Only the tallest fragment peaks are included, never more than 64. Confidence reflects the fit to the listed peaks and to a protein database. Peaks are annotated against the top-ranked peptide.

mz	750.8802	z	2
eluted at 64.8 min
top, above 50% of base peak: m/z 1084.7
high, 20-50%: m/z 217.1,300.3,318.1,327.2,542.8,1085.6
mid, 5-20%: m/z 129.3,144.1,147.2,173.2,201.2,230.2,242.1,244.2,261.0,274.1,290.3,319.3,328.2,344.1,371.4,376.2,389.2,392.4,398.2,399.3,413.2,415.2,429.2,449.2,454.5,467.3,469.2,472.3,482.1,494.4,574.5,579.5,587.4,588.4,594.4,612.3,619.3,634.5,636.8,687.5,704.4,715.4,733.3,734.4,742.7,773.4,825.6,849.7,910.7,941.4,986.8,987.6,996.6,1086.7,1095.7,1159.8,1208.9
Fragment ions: 147.2 -> y1 | 574.5 -> y5 | 687.5 -> y6 | 494.4 -> y9++ | 1084.7 -> y10 | 542.8 -> y10++ | 217.1 -> b2 | 318.1 -> b3 | 129.3 -> y1-H2O | 242.1 -> y2-H2O | 300.3 -> b3-H2O | 399.3 -> b4-H2O | 290.3 -> a3 | 389.2 -> a4 | 1085.6 -> y10 13C
Assignment: TDTVPADNIENAIK
Chance of being right: 0.99
Also possible: -
Mods: none
Theoretical neutral mass: 1499.7468 Da
Precursor error: -0.6 ppm
Share of listed intensity explained: 47%
Cleavages seen: 7 of 13
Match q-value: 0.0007
Source protein: Probable transcriptional regulatory protein DR_2548 (DR_2548, Q9RRE4)
Species: Deinococcus radiodurans
Neutral mass: 1499.746 Da

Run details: The peptides result from digestion with trypsin. Ion dissociation was performed by HCD. Expect fragment mass errors of up to 0.5 m/z.